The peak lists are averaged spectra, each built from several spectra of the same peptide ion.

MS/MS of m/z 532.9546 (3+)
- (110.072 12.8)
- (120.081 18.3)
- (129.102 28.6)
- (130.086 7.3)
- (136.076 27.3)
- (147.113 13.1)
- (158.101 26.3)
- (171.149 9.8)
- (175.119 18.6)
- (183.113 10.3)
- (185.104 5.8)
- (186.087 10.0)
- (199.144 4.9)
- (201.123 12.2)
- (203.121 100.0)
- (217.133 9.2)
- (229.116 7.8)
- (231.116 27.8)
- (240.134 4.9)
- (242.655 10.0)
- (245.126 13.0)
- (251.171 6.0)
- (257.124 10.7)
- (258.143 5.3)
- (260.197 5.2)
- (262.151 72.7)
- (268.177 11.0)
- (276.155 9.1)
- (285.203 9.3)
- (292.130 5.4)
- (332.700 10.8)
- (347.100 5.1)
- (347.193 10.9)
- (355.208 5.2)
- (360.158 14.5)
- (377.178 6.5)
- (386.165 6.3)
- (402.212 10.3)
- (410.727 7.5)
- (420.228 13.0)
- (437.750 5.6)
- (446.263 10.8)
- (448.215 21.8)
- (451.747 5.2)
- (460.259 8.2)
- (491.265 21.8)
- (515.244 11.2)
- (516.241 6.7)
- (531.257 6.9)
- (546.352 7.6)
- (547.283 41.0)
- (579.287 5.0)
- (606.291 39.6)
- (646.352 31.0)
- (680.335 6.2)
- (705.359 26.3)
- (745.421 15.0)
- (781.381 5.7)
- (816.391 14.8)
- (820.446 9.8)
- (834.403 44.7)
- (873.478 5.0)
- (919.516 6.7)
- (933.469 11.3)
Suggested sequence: KRPFYQVV(diox)VADSR
ID confidence: very strong, 99%
Formula: C71H113N21O21
Theoretical neutral mass: 1595.8420 Da
Explained intensity: 30%
Bond coverage: 8 of 12
Organism: Escherichia coli
Peak labels:
120.081  immonium F
136.076  immonium Y
175.119  y1
245.126  y2-NH3
262.151  y2
268.177  b2-NH3
285.203  b2
377.178  y3
402.212  b6-NH3^2
410.727  b6^2
448.215  y4
451.747  b7-NH3^2
460.259  b7^2
547.283  y5
820.446  b6
919.516  b7

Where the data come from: Source species: Escherichia coli. These are HCD spectra.